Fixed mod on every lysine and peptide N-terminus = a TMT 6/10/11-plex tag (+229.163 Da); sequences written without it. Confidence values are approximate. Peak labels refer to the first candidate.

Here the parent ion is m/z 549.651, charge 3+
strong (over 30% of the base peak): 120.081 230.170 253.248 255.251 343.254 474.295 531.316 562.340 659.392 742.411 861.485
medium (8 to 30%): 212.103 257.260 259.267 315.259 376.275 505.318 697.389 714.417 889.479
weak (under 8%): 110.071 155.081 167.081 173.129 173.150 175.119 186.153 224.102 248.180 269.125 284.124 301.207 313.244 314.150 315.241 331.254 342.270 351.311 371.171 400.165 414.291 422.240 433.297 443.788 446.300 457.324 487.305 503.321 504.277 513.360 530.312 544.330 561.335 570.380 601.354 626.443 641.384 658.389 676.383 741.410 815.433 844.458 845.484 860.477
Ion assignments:
b5: 742.411
y4: 659.392
immonium F: 120.081
b3: 531.316
y3: 562.340
tag ion: 230.170
b1: 343.254
b2: 474.295
a6: 861.485
b6: 889.479
y1: 376.275
a5: 714.417
a1: 315.259
y2: 505.318
int(PN): 212.103
int(GP): 155.081
a2: 446.300
int(GPN): 269.125
y3-H2O: 544.330
y2-H2O: 487.305
int(PGE): 284.124
a3: 503.321
int(MGPN): 400.165
y4-H2O: 641.384
Candidates, best first: {"IMGPNFVPGEK": "confident, 99%"}
PTMs: only the fixed ones
Share of listed intensity explained: 75%
Bonds covered: 9 of 10
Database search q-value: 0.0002
Measured neutral mass: 1645.931 Da
Residues the ladder does not order: P4-N5

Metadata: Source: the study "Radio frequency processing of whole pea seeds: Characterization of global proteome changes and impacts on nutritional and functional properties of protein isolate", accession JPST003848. In terms of species, the sample is from Lathyrus oleraceus subsp. oleraceus. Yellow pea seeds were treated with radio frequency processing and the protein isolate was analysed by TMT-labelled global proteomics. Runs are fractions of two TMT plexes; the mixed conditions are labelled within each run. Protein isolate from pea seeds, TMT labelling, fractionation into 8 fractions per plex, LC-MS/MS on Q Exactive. Digestion enzyme: trypsin. The mass spectrometer used for acquisition was Q Exactive.